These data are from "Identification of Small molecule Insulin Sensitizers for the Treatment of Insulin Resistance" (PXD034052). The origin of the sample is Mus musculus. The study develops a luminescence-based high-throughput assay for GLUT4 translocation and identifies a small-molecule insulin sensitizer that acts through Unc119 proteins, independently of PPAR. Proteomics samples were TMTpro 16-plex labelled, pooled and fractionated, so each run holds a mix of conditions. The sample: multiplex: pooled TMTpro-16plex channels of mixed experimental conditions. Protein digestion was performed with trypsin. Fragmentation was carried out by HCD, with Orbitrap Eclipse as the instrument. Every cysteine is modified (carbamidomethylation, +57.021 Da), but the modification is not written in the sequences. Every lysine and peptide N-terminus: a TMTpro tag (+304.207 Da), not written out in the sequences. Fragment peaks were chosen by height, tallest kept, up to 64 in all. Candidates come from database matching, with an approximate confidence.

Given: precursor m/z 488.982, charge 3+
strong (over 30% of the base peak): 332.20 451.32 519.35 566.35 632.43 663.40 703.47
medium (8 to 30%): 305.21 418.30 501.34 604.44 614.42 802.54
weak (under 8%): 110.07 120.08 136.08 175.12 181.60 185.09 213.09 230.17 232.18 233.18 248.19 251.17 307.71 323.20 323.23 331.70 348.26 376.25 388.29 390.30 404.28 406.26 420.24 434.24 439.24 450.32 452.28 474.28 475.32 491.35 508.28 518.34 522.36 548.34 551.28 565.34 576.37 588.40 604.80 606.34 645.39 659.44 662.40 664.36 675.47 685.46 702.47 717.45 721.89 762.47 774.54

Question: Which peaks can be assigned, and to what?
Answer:
| m/z | ion |
|---|---|
| 451.32 | y1 |
| 566.35 | y2 |
| 663.40 | y3 |
| 332.20 | y3^2 |
| 762.47 | y4 |
| 418.30 | b1 |
| 519.35 | b2 |
| 632.43 | b3 |
| 703.47 | b4 |
| 802.54 | b5 |
| 548.34 | y2-H2O |
| 645.39 | y3-H2O |
| 323.20 | y3-H2O^2 |
| 501.34 | b2-H2O |
| 614.42 | b3-H2O |
| 685.46 | b4-H2O |
| 390.30 | a1 |
| 491.35 | a2 |
| 604.44 | a3 |
| 675.47 | a4 |
| 774.54 | a5 |
| 185.09 | PD-CO internal |
| 213.09 | PD internal |
| 305.21 | whole tag |

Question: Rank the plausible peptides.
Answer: {"ITIAVPDK": "high, 99%"}

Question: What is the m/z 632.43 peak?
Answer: m/z 632.43: b3, the first 3 residues (ITI), charge 1+.

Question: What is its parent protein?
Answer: Lysosome-associated membrane glycoprotein 2 (Lamp2, P17047), residues 60 to 67.

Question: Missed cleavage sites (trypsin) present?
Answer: No.

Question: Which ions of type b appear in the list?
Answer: b1, b2, b3, b4 and b5.